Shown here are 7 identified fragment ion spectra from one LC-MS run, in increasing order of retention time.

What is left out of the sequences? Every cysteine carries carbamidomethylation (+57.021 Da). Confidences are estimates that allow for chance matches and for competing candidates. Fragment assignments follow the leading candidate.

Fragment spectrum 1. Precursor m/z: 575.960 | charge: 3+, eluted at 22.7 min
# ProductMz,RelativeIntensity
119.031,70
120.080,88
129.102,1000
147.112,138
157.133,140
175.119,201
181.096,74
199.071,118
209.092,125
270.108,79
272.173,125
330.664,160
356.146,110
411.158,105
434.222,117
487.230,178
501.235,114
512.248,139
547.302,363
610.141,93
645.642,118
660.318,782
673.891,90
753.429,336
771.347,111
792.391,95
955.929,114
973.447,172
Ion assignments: y1-H2O (129.102) | y1 (147.112) | y6(2+) (330.664) | int EPE (356.146) | y4 (434.222) | y9(2+) (487.230) | int PTAAGN (512.248) | y6 (660.318) | b8 (753.429) | y7-H2O (771.347) | y9 (973.447)
Peptide: KIPTAAGNPSEPEEASK [probable]
Theoretical neutral mass: 1724.8581 Da
Backbone bonds with an ion: 4 of 16
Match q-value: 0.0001

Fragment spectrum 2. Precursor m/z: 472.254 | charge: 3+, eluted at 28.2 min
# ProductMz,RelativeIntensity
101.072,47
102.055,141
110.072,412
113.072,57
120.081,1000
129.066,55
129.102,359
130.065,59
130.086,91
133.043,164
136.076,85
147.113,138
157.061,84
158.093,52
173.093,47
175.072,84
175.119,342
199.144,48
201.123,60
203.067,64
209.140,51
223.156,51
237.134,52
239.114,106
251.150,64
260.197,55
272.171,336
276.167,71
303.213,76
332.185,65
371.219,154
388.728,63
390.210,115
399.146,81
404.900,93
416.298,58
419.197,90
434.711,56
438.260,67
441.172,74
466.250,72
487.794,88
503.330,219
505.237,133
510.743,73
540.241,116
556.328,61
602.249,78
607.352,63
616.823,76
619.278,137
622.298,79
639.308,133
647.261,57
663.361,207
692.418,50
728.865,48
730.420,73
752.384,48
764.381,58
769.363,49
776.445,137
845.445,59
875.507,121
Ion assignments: immonium H (110.072) | immonium C(cam) (133.043) | y1-NH3 (158.093) | a2 (175.072) | y1 (175.119) | b2 (203.067) | y2 (303.213) | y5(2+) (332.185) | y9(3+) (371.219) | y6(2+) (388.728) | y10(3+) (404.900) | y3 (416.298) | y7(2+) (438.260) | b4 (441.172) | precursor-H2O(3+) (466.250) | y8(2+) (487.794) | y4 (503.330) | b5 (540.241) | y9(2+) (556.328) | b6 (639.308) | y5 (663.361) | b7 (752.384) | y6 (776.445) | y7 (875.507)
Peptide: SDTHVVLCSLKR [confident]
Theoretical neutral mass: 1413.7398 Da
Backbone bonds with an ion: 10 of 11
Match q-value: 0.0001
Another precursor seems to contribute: CTHFTFNDNTR (3+), giving y2 (276.167) | y3 (390.210) | b3 (399.146) | y4 (505.237) | y5 (619.278) | b5 (647.261)

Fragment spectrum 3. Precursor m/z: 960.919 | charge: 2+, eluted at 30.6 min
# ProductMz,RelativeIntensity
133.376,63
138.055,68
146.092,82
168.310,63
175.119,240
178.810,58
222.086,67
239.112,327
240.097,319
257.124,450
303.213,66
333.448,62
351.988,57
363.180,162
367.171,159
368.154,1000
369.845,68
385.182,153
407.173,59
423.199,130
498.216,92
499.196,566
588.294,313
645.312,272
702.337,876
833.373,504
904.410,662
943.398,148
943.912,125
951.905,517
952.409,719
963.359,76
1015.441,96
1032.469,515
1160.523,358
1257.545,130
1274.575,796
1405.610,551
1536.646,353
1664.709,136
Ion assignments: y1 (175.119) | b2-H2O (239.112) | b2-NH3 (240.097) | b2 (257.124) | y3 (363.180) | b3-H2O (367.171) | b3-NH3 (368.154) | b3 (385.182) | b4-H2O (498.216) | b4-NH3 (499.196) | y5 (588.294) | y6 (645.312) | y7 (702.337) | y8 (833.373) | y9 (904.410) | precursor-H2O(2+) (951.905) | precursor-NH3(2+) (952.409) | y10-NH3 (1015.441) | y10 (1032.469) | y11 (1160.523) | y12-NH3 (1257.545) | y12 (1274.575) | y13 (1405.610) | y14 (1536.646) | y15 (1664.709)
Peptide: QQQMMNQQAMGGPQGMR [confident]
Theoretical neutral mass: 1919.8223 Da
Backbone bonds with an ion: 13 of 16
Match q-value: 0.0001

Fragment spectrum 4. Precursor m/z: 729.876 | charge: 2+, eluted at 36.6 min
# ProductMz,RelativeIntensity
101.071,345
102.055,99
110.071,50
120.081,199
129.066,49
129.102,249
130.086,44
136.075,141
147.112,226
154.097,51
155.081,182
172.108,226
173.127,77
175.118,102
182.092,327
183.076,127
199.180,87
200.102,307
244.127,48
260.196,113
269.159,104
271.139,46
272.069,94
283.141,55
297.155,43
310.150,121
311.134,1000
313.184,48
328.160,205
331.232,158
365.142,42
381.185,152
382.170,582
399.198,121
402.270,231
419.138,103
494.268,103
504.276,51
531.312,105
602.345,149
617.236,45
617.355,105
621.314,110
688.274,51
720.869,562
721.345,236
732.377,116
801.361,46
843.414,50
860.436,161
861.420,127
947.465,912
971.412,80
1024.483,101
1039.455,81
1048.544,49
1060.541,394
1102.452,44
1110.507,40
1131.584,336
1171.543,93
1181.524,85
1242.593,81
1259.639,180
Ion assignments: a1 (101.071) | immonium E (102.055) | y1-H2O (129.102) | y1-NH3 (130.086) | y1 (147.112) | a2 (172.108) | b2-H2O (182.092) | b2-NH3 (183.076) | b2 (200.102) | y2 (260.196) | int AQA (271.139) | b3-H2O (310.150) | b3-NH3 (311.134) | int QAL (313.184) | b3 (328.160) | y3 (331.232) | b4-H2O (381.185) | b4-NH3 (382.170) | b4 (399.198) | y4 (402.270) | b5-H2O (494.268) | y5 (531.312) | y6 (602.345) | y12-H2O(2+) (621.314) | precursor-H2O(2+) (720.869) | y8-NH3 (843.414) | y8 (860.436) | y9 (947.465) | b10-H2O (1039.455) | y10 (1060.541) | b11-H2O (1110.507) | y11 (1131.584) | b12-H2O (1181.524) | y12 (1259.639)
Peptide: QAQALSEEAEAALK [confident]
Theoretical neutral mass: 1457.7362 Da
Backbone bonds with an ion: 11 of 13
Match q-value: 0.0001

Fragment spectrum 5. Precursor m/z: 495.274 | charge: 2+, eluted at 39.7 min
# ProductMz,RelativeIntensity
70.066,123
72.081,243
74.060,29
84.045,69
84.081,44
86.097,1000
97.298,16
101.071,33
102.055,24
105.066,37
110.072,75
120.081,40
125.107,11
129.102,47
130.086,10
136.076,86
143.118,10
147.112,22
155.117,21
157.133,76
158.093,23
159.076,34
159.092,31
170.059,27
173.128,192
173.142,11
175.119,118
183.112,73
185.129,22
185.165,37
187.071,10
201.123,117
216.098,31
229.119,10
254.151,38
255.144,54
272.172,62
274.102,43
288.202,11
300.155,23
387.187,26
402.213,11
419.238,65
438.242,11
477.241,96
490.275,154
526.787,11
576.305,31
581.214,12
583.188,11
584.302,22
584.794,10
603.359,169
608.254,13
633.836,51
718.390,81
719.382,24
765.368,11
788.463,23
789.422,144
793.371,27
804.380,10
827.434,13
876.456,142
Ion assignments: immonium P (70.066) | immonium L/I (86.097) | immonium F (120.081) | int LA-CO (157.133) | y1-NH3 (158.093) | int SA (159.076) | a2 (173.128) | y1 (175.119) | b2-H2O (183.112) | int LA (185.129) | int AD (187.071) | b2 (201.123) | int DL (229.119) | b3-H2O (254.151) | y2-NH3 (255.144) | y2 (272.172) | int SAD (274.102) | int ADL (300.155) | b4 (387.187) | y3-NH3 (402.213) | y3 (419.238) | y4 (490.275) | y5 (603.359) | y7 (789.422) | y8 (876.456)
Peptide: LSADLAFPR [confident]
Theoretical neutral mass: 988.5342 Da
Backbone bonds with an ion: 7 of 8
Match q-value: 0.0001

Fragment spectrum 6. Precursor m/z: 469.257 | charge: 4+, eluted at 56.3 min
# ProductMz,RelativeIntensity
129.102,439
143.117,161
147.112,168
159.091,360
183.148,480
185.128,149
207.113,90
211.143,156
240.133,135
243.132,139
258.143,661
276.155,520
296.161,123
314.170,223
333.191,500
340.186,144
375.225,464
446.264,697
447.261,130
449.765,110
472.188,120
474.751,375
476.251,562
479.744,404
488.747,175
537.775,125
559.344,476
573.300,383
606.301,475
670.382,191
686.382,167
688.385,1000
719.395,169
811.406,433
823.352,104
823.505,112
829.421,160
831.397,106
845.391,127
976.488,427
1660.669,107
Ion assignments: y1-H2O (129.102) | y1 (147.112) | int PI-CO (183.148) | int LA (185.128) | int PI (211.143) | int IE (243.132) | y2-H2O (258.143) | y2 (276.155) | int ELA-H2O (296.161) | int ELA (314.170) | int PIE (340.186) | y3 (375.225) | y4 (446.264) | y8(2+) (449.765) | b8-H2O(2+) (479.744) | b8(2+) (488.747) | y5 (559.344) | y6-H2O (670.382) | y6 (688.385) | b7-H2O (811.406) | b7 (829.421) | b8 (976.488)
Peptide: KHSEFISFPIELAVEK [confident]
Theoretical neutral mass: 1872.9985 Da
Backbone bonds with an ion: 8 of 15
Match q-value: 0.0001
Another precursor seems to contribute: KAFEPLLSWWK (3+), giving y2 (333.191) | b4 (476.251) | b5 (573.300) | y4 (606.301) | b6 (686.382)

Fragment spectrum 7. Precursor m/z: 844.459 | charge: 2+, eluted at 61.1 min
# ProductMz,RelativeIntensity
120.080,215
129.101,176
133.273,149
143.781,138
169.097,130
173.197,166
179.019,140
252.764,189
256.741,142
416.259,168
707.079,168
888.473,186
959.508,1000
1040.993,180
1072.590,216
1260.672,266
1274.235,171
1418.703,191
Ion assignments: a2 (129.101) | y4 (416.259) | y8 (888.473) | y9 (959.508) | y10 (1072.590)
Peptide: GVISAGMIAETLEAVAR [probable]
Theoretical neutral mass: 1686.8975 Da
Backbone bonds with an ion: 4 of 16
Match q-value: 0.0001

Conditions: Sampled organism(s): Toxoplasma gondii GT1. RON4 immunoprecipitate run into SDS-PAGE gel, in-gel trypsin digestion, nanoLC (Easy nLC 1000, C18) on Q Exactive Plus Orbitrap. enzyme=trypsin. Spectra were acquired on Q Exactive Plus.